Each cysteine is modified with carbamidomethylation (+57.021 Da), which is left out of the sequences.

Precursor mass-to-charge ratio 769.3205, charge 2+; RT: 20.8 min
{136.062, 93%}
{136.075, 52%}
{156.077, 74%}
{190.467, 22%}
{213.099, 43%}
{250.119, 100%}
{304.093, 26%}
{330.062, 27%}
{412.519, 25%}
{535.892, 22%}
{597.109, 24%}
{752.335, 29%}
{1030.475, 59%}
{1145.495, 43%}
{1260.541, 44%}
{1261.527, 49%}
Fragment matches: {"156.077": "y1", "213.099": "y2", "1030.475": "y9", "1145.495": "y10", "1260.541": "y11", "250.119": "a2", "136.075": "Y immonium"}
Peptide: NYDDGTQDRPYGH
Probability correct: 90%
Molecular formula: C64H88N20O25
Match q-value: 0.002
Measured neutral mass: 1536.626 Da
Cleavage: one end was not made by the enzyme
Residues whose order the peaks leave open: N1-Y2, G5-Y11

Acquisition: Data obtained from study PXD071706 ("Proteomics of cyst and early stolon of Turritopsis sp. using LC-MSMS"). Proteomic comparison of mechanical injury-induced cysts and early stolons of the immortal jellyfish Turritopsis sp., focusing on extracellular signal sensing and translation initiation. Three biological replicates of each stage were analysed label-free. The sample: organism: Turritopsis sp; material: early stolon; treatment: mechanical injury. Proteolysis was carried out with trypsin. MS instrument: LTQ Orbitrap | fragmentation: HCD.